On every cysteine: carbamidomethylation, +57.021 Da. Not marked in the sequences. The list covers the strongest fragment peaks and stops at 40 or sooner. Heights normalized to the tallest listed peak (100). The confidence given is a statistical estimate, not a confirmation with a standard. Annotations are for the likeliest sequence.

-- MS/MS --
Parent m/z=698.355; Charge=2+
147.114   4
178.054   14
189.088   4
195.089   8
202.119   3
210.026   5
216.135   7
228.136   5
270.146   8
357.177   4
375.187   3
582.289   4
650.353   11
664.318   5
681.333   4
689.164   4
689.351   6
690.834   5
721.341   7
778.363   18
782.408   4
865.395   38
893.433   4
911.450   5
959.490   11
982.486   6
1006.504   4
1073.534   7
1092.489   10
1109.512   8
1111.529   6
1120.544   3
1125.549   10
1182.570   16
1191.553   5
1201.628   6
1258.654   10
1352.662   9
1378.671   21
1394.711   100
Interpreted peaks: 147.114 -> y1, 195.089 -> b2, 689.351 -> precursor-H2O 2+, 893.433 -> b8, 959.490 -> y8, 1073.534 -> y9, 1201.628 -> y10, 1258.654 -> y11
Sequence: HGKNPVMELNEK
How sure: 99%
Monoisotopic mass: 1394.6976 Da; Explained intensity: 14%; Bond coverage: 6 of 11; From protein: Interleukin enhancer-binding factor 3 (ILF3, Q12906); Location: 524-535; Taxon: Homo sapiens; Observed mass: 1394.695 Da; Order not fixed by the main ion series: P5-E8, L9-E11

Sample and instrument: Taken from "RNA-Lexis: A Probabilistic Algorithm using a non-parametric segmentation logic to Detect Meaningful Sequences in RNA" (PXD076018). Source species: Homo sapiens. The enzyme used for digestion was trypsin. The spectra were recorded on Orbitrap Exploris 480. Note that fragments of known charge are reported as if singly charged.